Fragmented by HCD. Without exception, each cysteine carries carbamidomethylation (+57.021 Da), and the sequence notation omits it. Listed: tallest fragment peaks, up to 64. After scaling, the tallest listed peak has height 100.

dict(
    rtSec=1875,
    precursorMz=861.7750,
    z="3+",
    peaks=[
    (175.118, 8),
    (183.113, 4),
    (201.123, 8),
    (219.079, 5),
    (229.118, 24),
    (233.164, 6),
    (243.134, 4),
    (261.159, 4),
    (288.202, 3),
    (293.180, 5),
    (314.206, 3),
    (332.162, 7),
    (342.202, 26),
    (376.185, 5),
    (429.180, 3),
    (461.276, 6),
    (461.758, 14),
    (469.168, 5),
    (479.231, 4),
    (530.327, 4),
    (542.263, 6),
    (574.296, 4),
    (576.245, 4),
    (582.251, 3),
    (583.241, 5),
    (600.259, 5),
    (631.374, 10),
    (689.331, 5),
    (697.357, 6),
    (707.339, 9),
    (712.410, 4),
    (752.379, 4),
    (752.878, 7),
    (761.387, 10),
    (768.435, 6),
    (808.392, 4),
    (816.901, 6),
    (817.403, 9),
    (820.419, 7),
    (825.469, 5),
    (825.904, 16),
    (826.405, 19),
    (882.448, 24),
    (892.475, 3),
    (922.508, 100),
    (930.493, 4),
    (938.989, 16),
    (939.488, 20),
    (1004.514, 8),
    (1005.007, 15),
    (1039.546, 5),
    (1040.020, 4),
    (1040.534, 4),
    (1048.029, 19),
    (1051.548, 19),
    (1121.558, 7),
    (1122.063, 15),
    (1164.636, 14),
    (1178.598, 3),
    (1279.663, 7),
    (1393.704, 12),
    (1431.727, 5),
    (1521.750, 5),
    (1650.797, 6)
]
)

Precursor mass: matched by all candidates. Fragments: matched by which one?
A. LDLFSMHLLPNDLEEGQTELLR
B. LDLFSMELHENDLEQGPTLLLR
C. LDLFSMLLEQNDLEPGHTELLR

Option C: LDLFSMLLEQNDLEPGHTELLR. A count of matched b and y ions gives 11 for A, 9 for B and 25 for C.

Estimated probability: 99%
Annotated peaks:
175.12 → y1
201.12 → a2
219.08 → internal SM
229.12 → b2
233.16 → internal LF-CO
243.13 → internal LE
261.16 → internal LF
288.20 → y2
314.21 → a3
332.16 → internal SML
342.20 → b3
376.19 → internal DLF
461.76 → y8^2
479.23 → internal LFSM
530.33 → y4
631.37 → y5
689.33 → b6-H2O
697.36 → y12^2
707.34 → b6
752.38 → y13-H2O^2
752.88 → y13-NH3^2
761.39 → y13^2
768.44 → y6
816.90 → y14-H2O^2
817.40 → y14-H2O^2+i
820.42 → b7
825.90 → y14^2
826.41 → y14^2+i
882.45 → y15^2
922.51 → y8
938.99 → y16^2
939.49 → y16^2+i
1004.51 → y17^2
1005.01 → y17^2+i
1048.03 → y18^2
1051.55 → y9
1121.56 → y19^2
1122.06 → y19^2+i
1164.64 → y10
1279.66 → y11
1393.70 → y12
1521.75 → y13
1650.80 → y14